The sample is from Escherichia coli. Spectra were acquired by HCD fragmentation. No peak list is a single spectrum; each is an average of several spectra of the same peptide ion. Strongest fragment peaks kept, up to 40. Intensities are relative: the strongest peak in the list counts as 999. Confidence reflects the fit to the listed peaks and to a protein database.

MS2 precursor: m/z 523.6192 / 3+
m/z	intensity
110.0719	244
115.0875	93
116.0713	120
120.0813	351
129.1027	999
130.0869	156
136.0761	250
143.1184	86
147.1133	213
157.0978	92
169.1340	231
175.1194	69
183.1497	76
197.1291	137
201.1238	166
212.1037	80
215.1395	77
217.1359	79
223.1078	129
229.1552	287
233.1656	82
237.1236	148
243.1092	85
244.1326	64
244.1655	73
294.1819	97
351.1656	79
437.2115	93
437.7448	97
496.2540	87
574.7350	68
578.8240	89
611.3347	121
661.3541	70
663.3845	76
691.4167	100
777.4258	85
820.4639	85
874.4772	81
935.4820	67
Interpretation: QNGISYSKFINGLK (fairly high, 90%)
Calculated monoisotopic mass: 1567.8358 Da | Intensity explained: 39% | Bonds covered: 4 of 13 | Species: Escherichia coli | Stretches of unproven order: Q1-N2, G3-I4, S5-K8, F9-L13
Fragment ions:
110.0719	244	unassigned
115.0875	93	unassigned
116.0713	120	unassigned
120.0813	351	Imm-F
129.1027	999	y1-H2O
130.0869	156	y1-NH3
136.0761	250	Imm-Y
143.1184	86	unassigned
147.1133	213	y1
157.0978	92	unassigned
169.1340	231	unassigned
175.1194	69	unassigned
183.1497	76	unassigned
197.1291	137	unassigned
201.1238	166	unassigned
212.1037	80	unassigned
215.1395	77	unassigned
217.1359	79	unassigned
223.1078	129	unassigned
229.1552	287	unassigned
233.1656	82	unassigned
237.1236	148	unassigned
243.1092	85	b2
244.1326	64	unassigned
244.1655	73	unassigned
294.1819	97	unassigned
351.1656	79	unassigned
437.2115	93	unassigned
437.7448	97	unassigned
496.2540	87	unassigned
574.7350	68	unassigned
578.8240	89	y10(2+)
611.3347	121	unassigned
661.3541	70	unassigned
663.3845	76	unassigned
691.4167	100	y6
777.4258	85	unassigned
820.4639	85	unassigned
874.4772	81	unassigned
935.4820	67	unassigned